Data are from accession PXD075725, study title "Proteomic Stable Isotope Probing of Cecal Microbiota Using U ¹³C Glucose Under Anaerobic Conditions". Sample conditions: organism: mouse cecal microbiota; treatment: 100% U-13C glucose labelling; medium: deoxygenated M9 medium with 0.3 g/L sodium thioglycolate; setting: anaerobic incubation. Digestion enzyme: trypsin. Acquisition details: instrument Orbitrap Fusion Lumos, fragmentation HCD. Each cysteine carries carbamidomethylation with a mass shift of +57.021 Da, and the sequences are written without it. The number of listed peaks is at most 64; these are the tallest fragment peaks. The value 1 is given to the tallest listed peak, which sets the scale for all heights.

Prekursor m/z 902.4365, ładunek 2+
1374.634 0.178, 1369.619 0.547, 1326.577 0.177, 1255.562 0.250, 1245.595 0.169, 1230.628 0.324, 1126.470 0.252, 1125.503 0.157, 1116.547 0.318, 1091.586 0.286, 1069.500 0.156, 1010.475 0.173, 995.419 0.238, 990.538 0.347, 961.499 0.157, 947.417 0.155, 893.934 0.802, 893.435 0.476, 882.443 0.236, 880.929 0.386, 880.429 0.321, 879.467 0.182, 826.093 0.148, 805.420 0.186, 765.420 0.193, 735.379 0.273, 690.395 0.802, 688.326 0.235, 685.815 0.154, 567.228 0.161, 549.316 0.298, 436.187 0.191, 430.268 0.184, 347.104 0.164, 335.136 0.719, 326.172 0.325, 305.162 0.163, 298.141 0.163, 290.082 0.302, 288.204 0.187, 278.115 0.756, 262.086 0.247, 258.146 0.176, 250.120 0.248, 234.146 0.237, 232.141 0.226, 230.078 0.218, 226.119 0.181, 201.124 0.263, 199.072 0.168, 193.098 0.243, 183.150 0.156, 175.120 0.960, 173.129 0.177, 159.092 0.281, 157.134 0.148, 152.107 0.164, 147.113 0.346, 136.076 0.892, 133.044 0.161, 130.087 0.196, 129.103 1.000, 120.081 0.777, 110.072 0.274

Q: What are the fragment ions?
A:
m/z 175.120: y1
m/z 893.934: prec-NH3 2+
m/z 120.081: imm. F
m/z 1369.619: b12
m/z 893.435: prec-H2O 2+
m/z 1116.547: y9
m/z 549.316: y4
m/z 735.379: y6
m/z 1255.562: b11
m/z 882.443: y7
m/z 688.326: b6
m/z 1374.634: y11
m/z 1245.595: y10
m/z 305.162: y2-NH3
m/z 1069.500: b9

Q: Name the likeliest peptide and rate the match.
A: ATTREESFFGENLFR, probability 0.99

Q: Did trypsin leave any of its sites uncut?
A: The peptide has 1, after R4.